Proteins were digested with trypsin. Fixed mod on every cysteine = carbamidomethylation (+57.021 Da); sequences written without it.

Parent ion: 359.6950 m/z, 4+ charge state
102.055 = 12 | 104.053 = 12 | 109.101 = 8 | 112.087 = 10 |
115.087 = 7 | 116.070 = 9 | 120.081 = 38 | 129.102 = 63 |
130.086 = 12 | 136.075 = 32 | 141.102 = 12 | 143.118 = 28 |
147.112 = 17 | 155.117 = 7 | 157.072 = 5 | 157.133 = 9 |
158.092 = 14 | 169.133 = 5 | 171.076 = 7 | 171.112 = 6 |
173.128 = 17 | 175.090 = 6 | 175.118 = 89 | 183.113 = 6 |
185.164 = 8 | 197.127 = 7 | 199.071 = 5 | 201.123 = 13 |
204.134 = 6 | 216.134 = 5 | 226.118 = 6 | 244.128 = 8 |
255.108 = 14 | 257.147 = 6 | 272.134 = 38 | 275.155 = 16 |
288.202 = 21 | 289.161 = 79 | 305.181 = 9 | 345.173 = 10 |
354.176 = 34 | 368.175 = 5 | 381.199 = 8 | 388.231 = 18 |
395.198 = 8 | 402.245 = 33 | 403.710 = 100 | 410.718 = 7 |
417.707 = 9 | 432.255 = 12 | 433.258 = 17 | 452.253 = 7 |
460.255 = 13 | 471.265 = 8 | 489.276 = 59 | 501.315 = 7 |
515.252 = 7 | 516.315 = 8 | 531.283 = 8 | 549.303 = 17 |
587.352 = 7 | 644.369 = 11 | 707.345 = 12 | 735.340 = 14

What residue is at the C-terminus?
Arginine (R).

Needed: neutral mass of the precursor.
Neutral mass: 1434.751 Da; formula: (m/z − 1.00728) × 4.

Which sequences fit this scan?
1. DRKDGYVLSLNR (very high, 99%)

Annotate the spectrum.
175.118 = y1, 289.161 = y2, 489.276 = y4, 272.134 = b2, 402.245 = y3, 136.075 = imm Y, 158.092 = y1-NH3, 735.340 = b6, 255.108 = b2-NH3, 707.345 = a6, 112.087 = imm R-NH3, 417.707 = b7++, 471.265 = y4-H2O, 452.253 = y8-H2O++, 515.252 = b4, 368.175 = b6++

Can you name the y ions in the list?
y1, y2, y3 and y4.

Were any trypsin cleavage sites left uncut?
2 found, after R2 and K3.

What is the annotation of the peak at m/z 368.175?
m/z 368.175 represents b6++, namely the first 6 residues (DRKDGY), charge 2+.